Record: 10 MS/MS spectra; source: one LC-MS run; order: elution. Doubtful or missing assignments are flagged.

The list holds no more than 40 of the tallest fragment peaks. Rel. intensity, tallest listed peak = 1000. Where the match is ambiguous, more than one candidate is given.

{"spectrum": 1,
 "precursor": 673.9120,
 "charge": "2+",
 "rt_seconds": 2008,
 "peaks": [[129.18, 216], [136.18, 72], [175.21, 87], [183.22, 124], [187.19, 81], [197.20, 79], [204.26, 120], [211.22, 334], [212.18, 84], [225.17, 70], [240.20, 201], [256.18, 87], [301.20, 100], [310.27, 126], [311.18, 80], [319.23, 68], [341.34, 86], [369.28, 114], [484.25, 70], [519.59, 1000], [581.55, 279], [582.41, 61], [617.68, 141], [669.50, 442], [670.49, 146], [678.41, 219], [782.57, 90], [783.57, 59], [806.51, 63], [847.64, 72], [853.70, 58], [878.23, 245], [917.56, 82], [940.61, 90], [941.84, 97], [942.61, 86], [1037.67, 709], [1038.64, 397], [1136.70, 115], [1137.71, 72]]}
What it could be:
#1 LPVPSAIPKPATR - 0.99
Elemental formula: C62H107N17O16
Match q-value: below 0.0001
Peak assignments:
| m/z | ion |
|---|---|
| 175.21 | y1 |
| 669.50 | y6 |
| 782.57 | y7 |
| 853.70 | y8 |
| 940.61 | y9 |
| 1037.67 | y10 |
| 519.59 | y10++ |
| 1136.70 | y11 |
| 617.68 | y12++ |
| 211.22 | b2 |
| 310.27 | b3 |
| 678.41 | b7 |
| 183.22 | a2 |
| 670.49 | y6 isotope |
| 783.57 | y7 isotope |
| 1038.64 | y10 isotope |
| 1137.71 | y11 isotope |

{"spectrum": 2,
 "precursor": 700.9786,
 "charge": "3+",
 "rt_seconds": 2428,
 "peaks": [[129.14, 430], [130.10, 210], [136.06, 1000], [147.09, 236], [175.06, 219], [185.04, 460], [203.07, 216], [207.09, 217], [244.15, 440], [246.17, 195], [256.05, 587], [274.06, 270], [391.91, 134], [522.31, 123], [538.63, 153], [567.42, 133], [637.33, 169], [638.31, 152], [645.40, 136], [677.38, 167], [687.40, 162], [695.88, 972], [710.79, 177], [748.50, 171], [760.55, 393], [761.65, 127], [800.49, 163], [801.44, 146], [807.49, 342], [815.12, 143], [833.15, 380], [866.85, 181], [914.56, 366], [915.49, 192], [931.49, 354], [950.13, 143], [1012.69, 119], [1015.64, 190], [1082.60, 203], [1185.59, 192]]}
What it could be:
#1 DSAYGSFSTCSSTPDHTLPK - 0.99
Elemental formula: C89H133N23O34S
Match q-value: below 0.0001
Peak assignments:
| m/z | ion |
|---|---|
| 147.09 | y1 |
| 244.15 | y2 |
| 807.49 | y7 |
| 1082.60 | y10 |
| 1185.59 | y11 |
| 760.55 | y14++ |
| 833.15 | y16++ |
| 914.56 | y17++ |
| 950.13 | y18++ |
| 203.07 | b2 |
| 274.06 | b3 |
| 129.14 | y1-H2O |
| 185.04 | b2-H2O |
| 256.05 | b3-H2O |
| 175.06 | a2 |
| 246.17 | a3 |
| 687.40 | y13++ or b14-H2O++ |
| 136.06 | Y immonium |

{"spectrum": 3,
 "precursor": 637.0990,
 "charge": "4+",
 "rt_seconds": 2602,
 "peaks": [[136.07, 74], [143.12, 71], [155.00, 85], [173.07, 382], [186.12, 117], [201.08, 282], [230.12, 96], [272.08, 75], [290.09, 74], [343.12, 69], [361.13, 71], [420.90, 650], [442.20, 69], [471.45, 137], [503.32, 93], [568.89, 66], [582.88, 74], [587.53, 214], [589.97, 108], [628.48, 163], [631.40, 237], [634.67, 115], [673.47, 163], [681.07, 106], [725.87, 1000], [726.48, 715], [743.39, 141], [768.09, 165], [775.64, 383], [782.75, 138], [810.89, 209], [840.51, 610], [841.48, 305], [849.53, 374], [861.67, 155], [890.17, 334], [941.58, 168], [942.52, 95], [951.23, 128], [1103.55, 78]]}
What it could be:
#1 AETQSQPHVLSAELLTPGVQGVRK - 0.90
Elemental formula: C110H185N33O36
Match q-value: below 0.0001
Peak assignments:
| m/z | ion |
|---|---|
| 230.12 | y4++ |
| 587.53 | y5 |
| 743.39 | y7 |
| 840.51 | y8 |
| 420.90 | y8++ |
| 941.58 | y9 |
| 471.45 | y9++ |
| 951.23 | y18++ |
| 634.67 | y18+++ |
| 782.75 | y22+++ |
| 201.08 | b2 |
| 589.97 | b11++ |
| 442.20 | y4-NH3 |
| 775.64 | y15-H2O++ |
| 681.07 | b13-H2O++ |
| 173.07 | a2 |
| 841.48 | y8 isotope |
| 942.52 | y9 isotope |

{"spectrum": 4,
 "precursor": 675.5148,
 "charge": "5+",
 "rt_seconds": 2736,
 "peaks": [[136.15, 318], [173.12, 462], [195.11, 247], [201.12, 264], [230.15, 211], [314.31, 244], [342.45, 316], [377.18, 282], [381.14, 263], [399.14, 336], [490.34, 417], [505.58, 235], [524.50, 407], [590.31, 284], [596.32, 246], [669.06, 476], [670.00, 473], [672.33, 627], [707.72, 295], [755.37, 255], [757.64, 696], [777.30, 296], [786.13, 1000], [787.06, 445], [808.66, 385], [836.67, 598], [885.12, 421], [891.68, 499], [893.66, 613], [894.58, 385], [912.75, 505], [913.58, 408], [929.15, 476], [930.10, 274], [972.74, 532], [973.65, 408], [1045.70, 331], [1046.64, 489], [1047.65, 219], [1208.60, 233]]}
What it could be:
#1 QETGIAGHPTYQFSANTGPAHYMTEGHLAMR - 0.90
Elemental formula: C146H217N43O46S2
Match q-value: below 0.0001
Peak assignments:
| m/z | ion |
|---|---|
| 377.18 | y3 |
| 490.34 | y4 |
| 314.31 | y5++ |
| 1045.70 | y9 |
| 1208.60 | y10 |
| 757.64 | y13++ |
| 836.67 | y15++ |
| 893.66 | y16++ |
| 596.32 | y16+++ |
| 929.15 | y17++ |
| 972.74 | y18++ |
| 891.68 | b9 |
| 590.31 | y16-H2O+++ |
| 230.15 | a2 |
| 786.13 | y14++ or b15-H2O++ |
| 672.33 | precursor-H2O^5 |
| 136.15 | Y immonium |

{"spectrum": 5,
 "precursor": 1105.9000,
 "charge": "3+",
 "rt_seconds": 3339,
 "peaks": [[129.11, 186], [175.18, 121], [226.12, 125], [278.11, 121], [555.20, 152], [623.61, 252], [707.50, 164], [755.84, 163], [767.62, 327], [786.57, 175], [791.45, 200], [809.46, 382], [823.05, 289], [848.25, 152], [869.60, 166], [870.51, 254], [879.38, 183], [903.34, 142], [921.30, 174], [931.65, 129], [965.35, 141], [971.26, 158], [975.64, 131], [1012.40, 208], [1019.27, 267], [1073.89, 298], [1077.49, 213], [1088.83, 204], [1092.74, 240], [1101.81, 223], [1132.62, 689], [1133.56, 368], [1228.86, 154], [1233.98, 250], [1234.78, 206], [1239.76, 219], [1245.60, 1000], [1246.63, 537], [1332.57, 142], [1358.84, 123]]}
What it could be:
#1 EHQGQASAPLLPTTPASALSLPASTTSASSTHAK - 0.60
#2 something else - 0.40
Peak assignments:
| m/z | ion |
|---|---|
| 1077.49 | y11 |
| 1245.60 | y13 |
| 1092.74 | y23++ |
| 809.46 | b8 |
| 1132.62 | b11 |
| 879.38 | b18++ |
| 129.11 | y1-H2O |
| 870.51 | b18-H2O++ |
| 1133.56 | b11 isotope |
| 1246.63 | y13 isotope |

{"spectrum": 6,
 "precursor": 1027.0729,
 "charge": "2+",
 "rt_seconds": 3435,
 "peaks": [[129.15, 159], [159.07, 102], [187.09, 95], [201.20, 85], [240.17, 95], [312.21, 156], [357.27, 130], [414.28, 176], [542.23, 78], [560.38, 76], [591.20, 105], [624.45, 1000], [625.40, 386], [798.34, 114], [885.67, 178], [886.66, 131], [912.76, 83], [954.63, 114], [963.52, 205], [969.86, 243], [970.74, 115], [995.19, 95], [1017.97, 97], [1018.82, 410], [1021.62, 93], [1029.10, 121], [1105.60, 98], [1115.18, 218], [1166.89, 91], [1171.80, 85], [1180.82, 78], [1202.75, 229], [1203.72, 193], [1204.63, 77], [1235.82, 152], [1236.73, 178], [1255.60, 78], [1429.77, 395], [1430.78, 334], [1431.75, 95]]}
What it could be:
#1 DLTETYKPRPLDPLGPLK - 0.99
Elemental formula: C94H153N23O28
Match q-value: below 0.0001
Peak assignments:
| m/z | ion |
|---|---|
| 357.27 | y3 |
| 414.28 | y4 |
| 624.45 | y6 |
| 1105.60 | y10 |
| 1202.75 | y11 |
| 969.86 | y17++ |
| 560.38 | b5 |
| 1429.77 | b12 |
| 129.15 | y1-H2O |
| 312.21 | b3-H2O |
| 542.23 | b5-H2O |
| 201.20 | a2 |
| 1017.97 | precursor-H2O++ |
| 625.40 | y6 isotope |
| 1203.72 | y11 isotope |
| 1430.78 | b12 isotope |

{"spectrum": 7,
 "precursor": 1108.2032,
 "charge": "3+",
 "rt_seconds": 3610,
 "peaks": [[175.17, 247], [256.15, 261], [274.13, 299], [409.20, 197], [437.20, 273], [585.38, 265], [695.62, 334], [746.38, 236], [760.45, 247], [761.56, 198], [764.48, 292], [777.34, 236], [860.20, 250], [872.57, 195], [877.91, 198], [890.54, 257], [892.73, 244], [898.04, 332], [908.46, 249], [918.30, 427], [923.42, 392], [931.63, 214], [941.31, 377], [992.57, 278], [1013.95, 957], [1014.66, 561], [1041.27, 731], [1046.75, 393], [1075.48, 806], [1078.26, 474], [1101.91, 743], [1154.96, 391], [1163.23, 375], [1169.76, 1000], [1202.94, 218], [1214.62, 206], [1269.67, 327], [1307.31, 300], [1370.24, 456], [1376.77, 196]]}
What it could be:
#1 DSAYFSDNDSEPDKKPEEVPGTSANALVLVK - 0.90
Elemental formula: C144H224N36O54
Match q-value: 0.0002
Peak assignments:
| m/z | ion |
|---|---|
| 1169.76 | y12 |
| 585.38 | y12++ |
| 1046.75 | y20++ |
| 1370.24 | y26++ |
| 1041.27 | y29+++ |
| 274.13 | b3 |
| 437.20 | b4 |
| 1376.77 | b26++ |
| 918.30 | b26+++ |
| 931.63 | y18-H2O++ |
| 256.15 | b3-H2O |
| 175.17 | a2 |
| 409.20 | a4 |
| 1154.96 | y22++ or b21++ |

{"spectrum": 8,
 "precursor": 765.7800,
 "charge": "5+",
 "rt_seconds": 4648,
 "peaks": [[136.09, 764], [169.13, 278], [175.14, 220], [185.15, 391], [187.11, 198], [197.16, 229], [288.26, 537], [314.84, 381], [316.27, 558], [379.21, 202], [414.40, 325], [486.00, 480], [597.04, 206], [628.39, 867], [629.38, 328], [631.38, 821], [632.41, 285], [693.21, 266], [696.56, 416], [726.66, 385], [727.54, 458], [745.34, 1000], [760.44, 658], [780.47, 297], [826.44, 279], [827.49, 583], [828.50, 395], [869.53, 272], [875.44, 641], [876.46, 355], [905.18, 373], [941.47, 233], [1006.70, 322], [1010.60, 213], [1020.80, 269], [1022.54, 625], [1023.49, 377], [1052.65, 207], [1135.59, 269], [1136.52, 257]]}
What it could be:
#1 ETASQHEGTEGEEPVVCLDKKPVIIIFDEPMDIR - 0.90
Elemental formula: C166H266N42O57S2
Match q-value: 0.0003
Peak assignments:
| m/z | ion |
|---|---|
| 175.14 | y1 |
| 288.26 | y2 |
| 631.38 | y5 |
| 316.27 | y5++ |
| 760.44 | y6 |
| 875.44 | y7 |
| 1022.54 | y8 |
| 1135.59 | y9 |
| 941.47 | b9 |
| 693.21 | b13++ |
| 1006.70 | b19++ |
| 632.41 | y5 isotope |
| 876.46 | y7 isotope |
| 1023.49 | y8 isotope |

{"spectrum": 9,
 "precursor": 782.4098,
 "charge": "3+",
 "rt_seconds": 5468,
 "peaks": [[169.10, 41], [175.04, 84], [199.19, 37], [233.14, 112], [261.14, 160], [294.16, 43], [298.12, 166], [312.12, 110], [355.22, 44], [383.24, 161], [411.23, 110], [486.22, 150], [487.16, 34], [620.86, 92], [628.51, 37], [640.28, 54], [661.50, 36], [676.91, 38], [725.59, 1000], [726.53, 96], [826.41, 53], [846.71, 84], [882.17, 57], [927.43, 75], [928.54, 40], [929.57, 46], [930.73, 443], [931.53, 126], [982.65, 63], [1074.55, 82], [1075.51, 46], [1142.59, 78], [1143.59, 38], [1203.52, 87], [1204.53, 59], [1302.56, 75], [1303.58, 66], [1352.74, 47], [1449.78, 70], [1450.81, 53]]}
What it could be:
#1 [Gln->pyro-Glu]-QSLACPAELPPLPSGLERDQIK - 0.90
Elemental formula: C103H169N27O33S
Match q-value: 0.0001
Peak assignments:
| m/z | ion |
|---|---|
| 1142.59 | y10 |
| 628.51 | y11++ |
| 1352.74 | y12 |
| 676.91 | y12++ |
| 1449.78 | y13 |
| 725.59 | y13++ |
| 846.71 | y15++ |
| 882.17 | y16++ |
| 930.73 | y17++ |
| 620.86 | y17+++ |
| 1074.55 | y20++ |
| 199.19 | b2 |
| 312.12 | b3 |
| 383.24 | b4 |
| 486.22 | b5 |
| 1203.52 | b12 |
| 294.16 | b3-H2O |
| 355.22 | a4 |
| 487.16 | b5 isotope |
| 1143.59 | y10 isotope |
| 1204.53 | b12 isotope |
| 1450.81 | y13 isotope |

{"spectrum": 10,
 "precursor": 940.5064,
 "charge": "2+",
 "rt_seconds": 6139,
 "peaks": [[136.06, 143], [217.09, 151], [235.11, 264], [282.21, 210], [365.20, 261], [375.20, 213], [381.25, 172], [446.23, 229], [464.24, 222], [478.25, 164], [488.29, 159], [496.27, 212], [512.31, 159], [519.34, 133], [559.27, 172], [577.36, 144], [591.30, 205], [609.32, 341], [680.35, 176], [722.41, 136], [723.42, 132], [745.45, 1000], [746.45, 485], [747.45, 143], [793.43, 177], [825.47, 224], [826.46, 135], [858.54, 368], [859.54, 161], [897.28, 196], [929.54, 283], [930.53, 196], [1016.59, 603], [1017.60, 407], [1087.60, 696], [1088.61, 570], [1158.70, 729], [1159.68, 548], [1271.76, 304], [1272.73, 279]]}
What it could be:
#1 YAICSALAASALPALVMSK - 0.99
Elemental formula: C84H142N20O24S2
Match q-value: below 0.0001
Peak assignments:
| m/z | ion |
|---|---|
| 365.20 | y3 |
| 464.24 | y4 |
| 577.36 | y5 |
| 745.45 | y7 |
| 858.54 | y8 |
| 929.54 | y9 |
| 1016.59 | y10 |
| 1087.60 | y11 |
| 1158.70 | y12 |
| 1271.76 | y13 |
| 235.11 | b2 |
| 609.32 | b6 |
| 722.41 | b7 |
| 793.43 | b8 |
| 446.23 | y4-H2O |
| 559.27 | y5-H2O |
| 591.30 | b6-H2O |
| 217.09 | b2-H2O or y2-NH3 |
| 746.45 | y7 isotope |
| 859.54 | y8 isotope |
| 930.53 | y9 isotope |
| 1017.60 | y10 isotope |
| 1088.61 | y11 isotope |
| 1159.68 | y12 isotope |
| 1272.73 | y13 isotope |

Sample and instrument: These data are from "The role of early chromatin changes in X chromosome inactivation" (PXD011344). The sample material stems from Mus musculus. Conditions of this sample: strain: TX1072 female embryonic stem cell line or derived clone; material: embryonic stem cell nuclear extract; extract: anti-FLAG immunoprecipitation, on-bead digest. Digest: trypsin. Fragmentation: HCD; instrument: Orbitrap Fusion. Fragment tolerance: 0.5 m/z.